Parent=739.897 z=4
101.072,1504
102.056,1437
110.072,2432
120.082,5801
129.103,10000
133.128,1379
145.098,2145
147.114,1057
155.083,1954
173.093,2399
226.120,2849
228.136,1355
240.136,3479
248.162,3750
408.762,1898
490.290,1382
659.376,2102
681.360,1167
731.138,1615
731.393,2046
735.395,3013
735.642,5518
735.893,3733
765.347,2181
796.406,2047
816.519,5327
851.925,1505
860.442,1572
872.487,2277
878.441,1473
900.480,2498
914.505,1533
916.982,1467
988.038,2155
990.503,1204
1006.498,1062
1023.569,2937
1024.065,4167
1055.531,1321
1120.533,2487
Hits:
* EKLNLLHEFLQTEIKNQLC[Carbamidomethyl]DLETK	0.99
PTMs: carbamidomethylation on C19
Molecular formula: C130H214N34O42S
Calculated monoisotopic mass: 2955.5376 Da
Bond coverage: 13 of 23
Species: Homo sapiens
Precursor neutral mass: 2955.559 Da
Ion assignments:
101.072,1504 "imm Q"
102.056,1437 "a1"
110.072,2432 "imm H"
120.082,5801 "imm F"
129.103,10000 "y1-H2O"
133.128,1379 "?"
145.098,2145 "?"
147.114,1057 "y1"
155.083,1954 "?"
173.093,2399 "?"
226.120,2849 "?"
228.136,1355 "int(LN)"
240.136,3479 "b2-H2O"
248.162,3750 "y2"
408.762,1898 "?"
490.290,1382 "y4"
659.376,2102 "?"
681.360,1167 "y11^2+"
731.138,1615 "?"
731.393,2046 "?"
735.395,3013 "prec-H2O^4+"
735.642,5518 "prec-NH3^4+"
735.893,3733 "prec-NH3^4+ isotope"
765.347,2181 "y6"
796.406,2047 "y13^2+"
816.519,5327 "?"
851.925,1505 "y14-NH3^2+"
860.442,1572 "y14^2+"
872.487,2277 "?"
878.441,1473 "y7"
900.480,2498 "y22^3+"
914.505,1533 "?"
916.982,1467 "y15^2+"
988.038,2155 "?"
990.503,1204 "y16^2+"
1006.498,1062 "y8"
1023.569,2937 "?"
1024.065,4167 "?"
1055.531,1321 "?"
1120.533,2487 "y9"

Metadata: This one is from Homo sapiens. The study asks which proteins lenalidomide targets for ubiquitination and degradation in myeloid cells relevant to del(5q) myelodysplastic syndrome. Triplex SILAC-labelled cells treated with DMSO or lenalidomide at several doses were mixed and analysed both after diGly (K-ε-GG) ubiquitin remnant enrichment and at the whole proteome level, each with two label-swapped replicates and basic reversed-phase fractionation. Experimental condition: extract: whole proteome; method: triplex SILAC (light/medium/heavy), basic reversed-phase fractionation, Q Exactive; silac mix: light DMSO, medium lenalidomide 1 uM, heavy lenalidomide 10 uM; fraction: 23. Proteins were digested with trypsin. Fragmentation was done with HCD.